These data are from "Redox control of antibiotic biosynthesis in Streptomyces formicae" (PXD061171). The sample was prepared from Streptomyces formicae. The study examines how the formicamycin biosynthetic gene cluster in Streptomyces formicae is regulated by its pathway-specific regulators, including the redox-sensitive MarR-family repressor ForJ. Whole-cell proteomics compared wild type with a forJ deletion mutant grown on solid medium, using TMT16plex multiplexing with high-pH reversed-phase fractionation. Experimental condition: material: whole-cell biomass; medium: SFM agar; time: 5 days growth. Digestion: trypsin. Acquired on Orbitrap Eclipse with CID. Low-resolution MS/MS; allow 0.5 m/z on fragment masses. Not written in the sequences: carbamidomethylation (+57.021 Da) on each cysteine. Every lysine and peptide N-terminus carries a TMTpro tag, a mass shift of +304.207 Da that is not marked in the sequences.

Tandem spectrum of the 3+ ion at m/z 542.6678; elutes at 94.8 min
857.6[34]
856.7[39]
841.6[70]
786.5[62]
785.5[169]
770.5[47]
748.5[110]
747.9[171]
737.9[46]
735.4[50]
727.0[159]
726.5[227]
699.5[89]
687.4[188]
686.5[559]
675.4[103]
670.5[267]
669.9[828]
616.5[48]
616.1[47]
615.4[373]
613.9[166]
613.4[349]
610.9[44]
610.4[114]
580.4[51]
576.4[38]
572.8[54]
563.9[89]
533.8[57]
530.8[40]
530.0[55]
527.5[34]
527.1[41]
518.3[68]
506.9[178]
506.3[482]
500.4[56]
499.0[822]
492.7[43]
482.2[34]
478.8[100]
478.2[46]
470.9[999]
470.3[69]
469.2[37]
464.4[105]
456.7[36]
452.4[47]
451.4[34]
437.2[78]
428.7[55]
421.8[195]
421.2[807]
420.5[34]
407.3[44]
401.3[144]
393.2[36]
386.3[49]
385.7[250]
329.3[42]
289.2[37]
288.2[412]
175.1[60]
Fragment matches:
175.1 y1 +R
288.2 y2 +I
401.3 y3 +L
500.4 y4 +V
615.4 y5 +D
686.5 y6 +A
785.5 y7 +V
393.2 y7++
856.7 y8 +A
428.7 y8++
464.4 y9++ +A
610.9 y12++ +PPV
699.5 b4
770.5 b5 +A
841.6 b6 +A
421.2 b6++
470.9 b7++ +V
506.3 b8++ +A
563.9 b9++ +D
613.4 b10++ +V
669.9 b11++ +L
726.5 b12++ +I
687.4 y6 isotope
786.5 y7 isotope
Peptide matches:
* TPPVAAVADVLIR [99%]
Precursor mass error: -1.3 ppm
Intensity explained: 62%
Bonds covered: 10 of 12
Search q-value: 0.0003
From protein: DNA polymerase III delta prime subunit (KY5_4368, A0A291QCZ8)
Protein's organism: Streptomyces formicae
Stretches of unproven order: P2-V4